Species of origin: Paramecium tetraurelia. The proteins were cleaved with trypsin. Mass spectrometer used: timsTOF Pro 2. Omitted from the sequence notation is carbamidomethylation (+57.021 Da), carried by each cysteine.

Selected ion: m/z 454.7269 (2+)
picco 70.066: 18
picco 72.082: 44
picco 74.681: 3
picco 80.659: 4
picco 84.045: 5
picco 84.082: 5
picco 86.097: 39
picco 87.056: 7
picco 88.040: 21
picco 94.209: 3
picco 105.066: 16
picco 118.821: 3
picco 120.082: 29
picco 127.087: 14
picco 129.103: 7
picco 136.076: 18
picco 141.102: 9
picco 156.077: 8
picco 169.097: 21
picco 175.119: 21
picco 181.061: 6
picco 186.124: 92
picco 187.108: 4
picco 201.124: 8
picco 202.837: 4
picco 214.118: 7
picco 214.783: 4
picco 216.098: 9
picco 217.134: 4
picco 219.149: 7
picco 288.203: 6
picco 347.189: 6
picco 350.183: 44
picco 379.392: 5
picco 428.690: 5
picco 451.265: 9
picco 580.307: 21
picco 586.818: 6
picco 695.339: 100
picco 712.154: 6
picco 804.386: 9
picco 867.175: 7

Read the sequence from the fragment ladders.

For the precursor at m/z 454.7269 in charge state 2+, the neutral mass is 907.439 Da.

We read the y series from the C-terminus, starting from water plus a proton (19.018):
y1 175.119: +156.101 = R
y2 288.203: +113.084 = L/I
y3 451.265: +163.062 = Y
y4 580.307: +129.042 = E
y5 695.339: +115.032 = D
Whole peptide (MH+) minus the last y ion: 213.11 = a gap that fits G + R, or N + V (order open)

Partial sequence: (213.11 Da)DEYLR. Any L could be I.

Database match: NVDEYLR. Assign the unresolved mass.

213.11: NV, 213.111 by calculation
Its calculated mass is 907.440 Da, and the precursor gives 907.439.

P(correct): 0.98
Fragment annotation: 72.08 (imm(V)), 84.05 (imm(E-H2O)), 86.10 (imm(L/I)), 87.06 (a1), 88.04 (imm(D)), 136.08 (imm(Y)), 175.12 (y1), 186.12 (a2), 214.12 (b2), 288.20 (y2), 451.27 (y3), 580.31 (y4), 695.34 (y5)